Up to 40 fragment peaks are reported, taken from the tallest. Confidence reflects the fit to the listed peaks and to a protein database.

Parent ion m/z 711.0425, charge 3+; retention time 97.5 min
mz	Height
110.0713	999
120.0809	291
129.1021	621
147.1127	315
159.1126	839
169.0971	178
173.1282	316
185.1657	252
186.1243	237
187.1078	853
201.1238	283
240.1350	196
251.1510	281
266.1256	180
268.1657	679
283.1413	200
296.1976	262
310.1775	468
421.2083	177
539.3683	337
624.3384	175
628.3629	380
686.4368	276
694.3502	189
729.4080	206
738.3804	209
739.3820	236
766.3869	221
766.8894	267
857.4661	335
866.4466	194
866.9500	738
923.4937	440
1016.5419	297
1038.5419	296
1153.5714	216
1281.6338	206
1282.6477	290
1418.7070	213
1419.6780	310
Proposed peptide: (carb)-RLLLFSDGNSQGATPAAIEK
Conf.: 30%
Labelled peaks:
147.1127 → y1
628.3629 → y6
729.4080 → y7
857.4661 → y9
539.3683 → b4
686.4368 → b5
129.1021 → y1-H2O
120.0809 → imm. F

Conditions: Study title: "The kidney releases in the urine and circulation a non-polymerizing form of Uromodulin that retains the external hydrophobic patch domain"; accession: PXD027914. Organism of origin: Homo sapiens. The protease here was trypsin. The method of fragmentation was HCD.